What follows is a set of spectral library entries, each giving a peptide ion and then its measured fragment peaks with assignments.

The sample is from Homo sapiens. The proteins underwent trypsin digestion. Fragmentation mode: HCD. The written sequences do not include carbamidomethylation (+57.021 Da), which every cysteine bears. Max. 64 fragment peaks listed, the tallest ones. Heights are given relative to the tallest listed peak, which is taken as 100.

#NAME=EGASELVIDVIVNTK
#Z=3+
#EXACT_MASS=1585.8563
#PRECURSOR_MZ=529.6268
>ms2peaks
102.056 : 8% [a1]
104.298 : 5%
109.065 : 6%
120.081 : 18%
123.081 : 5%
129.102 : 23% [y1-H2O]
147.113 : 26% [y1]
157.100 : 7%
185.165 : 32% [internal LV-CO]
187.107 : 33% [internal DV-CO]
199.071 : 33% [internal SE-H2O]
201.124 : 20% [internal ID-CO]
203.203 : 5%
213.159 : 19% [internal LV]
215.102 : 23% [internal DV]
216.097 : 11% [internal NT]
217.082 : 9% [internal SE]
227.091 : 24%
229.118 : 37% [internal ID]
230.150 : 5% [y2-H2O]
248.160 : 29% [y2]
281.102 : 21%
282.105 : 30%
286.139 : 7%
308.193 : 5%
309.119 : 26%
312.156 : 10% [internal SEL-H2O]
327.129 : 11% [b4-H2O]
327.165 : 8%
327.202 : 6% [internal IVN]
328.188 : 41% [internal VID]
330.165 : 12% [internal SEL]
340.116 : 5%
344.194 : 7% [y3-H2O]
345.138 : 8% [b4]
345.178 : 24% [y3-NH3]
362.202 : 58% [y3]
427.256 : 9% [internal VIDV]
428.253 : 7%
438.160 : 32%
456.172 : 48% [b5-H2O]
461.271 : 99% [y4]
474.181 : 21% [b5]
542.243 : 8%
559.272 : 10% [a6]
569.254 : 61% [b6-H2O]
574.356 : 100% [y5]
587.265 : 37% [b6]
658.345 : 6%
668.324 : 34% [b7-H2O]
673.421 : 46% [y6]
686.333 : 35% [b7]
773.213 : 8%
788.451 : 93% [y7]
901.541 : 42% [y8]
1473.471 : 7%
Est. probability: 0.99

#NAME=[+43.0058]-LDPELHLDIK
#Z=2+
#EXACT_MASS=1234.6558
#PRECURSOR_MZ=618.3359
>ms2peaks
120.081 : 11%
129.102 : 100% [a1]
130.086 : 18% [y1-NH3]
136.076 : 5%
147.113 : 47% [y1]
157.097 : 50% [b1]
173.128 : 6%
175.119 : 5%
177.102 : 13%
183.112 : 6%
185.092 : 5% [internal DP-CO]
199.108 : 17% [internal PE-CO]
199.180 : 18%
201.123 : 13% [internal LD-CO]
211.144 : 7%
213.087 : 4% [internal DP]
223.155 : 8% [internal LH-CO]
227.103 : 33% [internal PE]
227.175 : 34%
229.118 : 18% [internal LD]
242.186 : 5% [y2-H2O]
251.150 : 19% [internal LH]
260.197 : 76% [y2]
272.124 : 8% [b2]
279.134 : 84%
284.197 : 6%
302.154 : 5%
320.136 : 4%
340.187 : 11% [internal PEL]
342.130 : 11% [internal DPE]
348.167 : 5%
352.151 : 5%
353.183 : 8%
364.235 : 6% [internal LHL]
366.177 : 25% [internal HLD]
375.223 : 14% [y3]
380.194 : 7% [internal ELH]
392.218 : 9%
408.188 : 6%
449.250 : 10%
451.266 : 5%
477.245 : 21% [internal PELH]
479.261 : 29% [internal LHLD]
482.776 : 45% [y8(2+)]
488.307 : 21% [y4]
493.278 : 4% [internal ELHL]
562.338 : 7%
564.351 : 4%
590.331 : 17% [internal PELHL]
592.275 : 10%
592.348 : 6%
607.356 : 5% [y5-H2O]
608.305 : 9%
625.367 : 31% [y5]
705.357 : 71% [internal PELHLD]
738.451 : 31% [y6]
818.439 : 17%
820.383 : 9%
849.490 : 5% [y7-H2O]
867.494 : 20% [y7]
933.478 : 6%
964.546 : 47% [y8]
976.484 : 6%
1079.578 : 8% [y9]
Est. probability: 0.99